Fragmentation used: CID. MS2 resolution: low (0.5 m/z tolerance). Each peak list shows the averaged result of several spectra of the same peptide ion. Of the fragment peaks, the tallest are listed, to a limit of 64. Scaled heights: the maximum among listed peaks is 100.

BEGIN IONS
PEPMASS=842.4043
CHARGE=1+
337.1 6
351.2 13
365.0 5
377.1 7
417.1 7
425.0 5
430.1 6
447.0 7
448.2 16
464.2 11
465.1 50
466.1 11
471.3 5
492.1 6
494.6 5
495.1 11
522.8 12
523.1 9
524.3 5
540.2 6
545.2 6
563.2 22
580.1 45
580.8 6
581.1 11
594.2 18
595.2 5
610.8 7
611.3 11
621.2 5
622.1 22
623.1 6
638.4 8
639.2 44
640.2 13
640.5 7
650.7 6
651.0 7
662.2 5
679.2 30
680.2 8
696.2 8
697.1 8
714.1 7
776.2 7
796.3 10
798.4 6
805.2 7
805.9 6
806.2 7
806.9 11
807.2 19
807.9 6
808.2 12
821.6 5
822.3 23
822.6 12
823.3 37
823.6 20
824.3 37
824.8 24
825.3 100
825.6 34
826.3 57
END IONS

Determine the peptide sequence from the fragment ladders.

The precursor has m/z 842.4043 and charge 1+, which gives a neutral mass of 841.397 Da.

The y series is read from the C-terminus and starts from water plus a proton (19.018):
y? 465.1: +446.1 = an open gap
y? 580.1: +115.0 = D
y? 679.2: +99.1 = V
Step from the final y ion to the whole peptide (MH+): 163.2 = Y

Start at 1.007 (a proton) and follow the b series from the N-terminus:
b? 639.2: +638.2 = an open gap
b? 696.2: +57.0 = G
From the final b ion to the whole peptide (MH+ minus water): 128.2 = K/Q

Joining the ladders at b 639.2 and y 465.1: 260.9 = possibly F + N, or M(+15.99) + N

What the steps support is YVD[260.9]G(K/Q); they leave the rest open.

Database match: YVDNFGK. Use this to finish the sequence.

260.9 = NF (calculated 261.111)
Calculated mass 841.397 Da; observed 841.397 Da.

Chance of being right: 0.99
Annotation: y4 = 465.1, y4 iso1 = 466.1, y5 = 580.1, b5 = 639.2, b5 iso1 = 640.2, y6 = 679.2, y6 iso1 = 680.2, b6 = 696.2, precursor-H2O = 824.3, precursor-NH3 = 825.3